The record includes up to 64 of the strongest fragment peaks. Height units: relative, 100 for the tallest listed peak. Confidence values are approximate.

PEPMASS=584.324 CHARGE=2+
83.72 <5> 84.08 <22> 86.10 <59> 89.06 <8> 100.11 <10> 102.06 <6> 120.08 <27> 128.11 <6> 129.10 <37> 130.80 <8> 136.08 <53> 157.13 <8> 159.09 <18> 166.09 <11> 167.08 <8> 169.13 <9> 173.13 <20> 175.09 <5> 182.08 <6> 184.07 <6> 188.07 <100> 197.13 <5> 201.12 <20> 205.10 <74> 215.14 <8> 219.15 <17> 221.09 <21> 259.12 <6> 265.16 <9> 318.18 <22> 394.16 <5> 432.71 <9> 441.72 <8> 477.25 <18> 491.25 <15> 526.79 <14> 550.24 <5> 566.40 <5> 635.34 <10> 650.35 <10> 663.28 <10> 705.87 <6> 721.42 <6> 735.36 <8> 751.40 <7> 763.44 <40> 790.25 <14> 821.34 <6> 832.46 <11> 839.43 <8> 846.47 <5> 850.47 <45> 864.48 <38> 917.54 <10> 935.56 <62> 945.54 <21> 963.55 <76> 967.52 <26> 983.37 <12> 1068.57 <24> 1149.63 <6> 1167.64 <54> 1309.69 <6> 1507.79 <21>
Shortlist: {"VTKKTYEIW": "99%"}
Modified residues: none
Molecular formula: C56H86N12O15
Matched intensity: 51%
Bonds covered: 6 of 8
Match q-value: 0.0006
From protein: Chromodomain-helicase-DNA-binding protein 4 (CHD4, Q14839)
Position in protein: 1721-1729
Neutral mass: 1166.633 Da
Assignments:
84.08,imm. K-NH3
86.10,imm. L/I
102.06,imm. E
136.08,imm. Y
159.09,imm. W
173.13,a2
201.12,b2
205.10,y1
318.18,y2
394.16,TYE internal
721.42,b6
832.46,b7-H2O
839.43,y6
850.47,b7
935.56,a8
945.54,b8-H2O
963.55,b8
967.52,y7
1068.57,y8
1167.64,precursor

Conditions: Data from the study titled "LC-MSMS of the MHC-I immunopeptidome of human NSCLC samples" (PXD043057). The biological material was derived from Homo sapiens. The sample: material: lung tumor tissue; clinical group: non-small cell lung carcinoma; extract: MHC class I immunoprecipitation (W6/32), eluted peptides. The samples were not digested with a protease. The data come from orbitrap.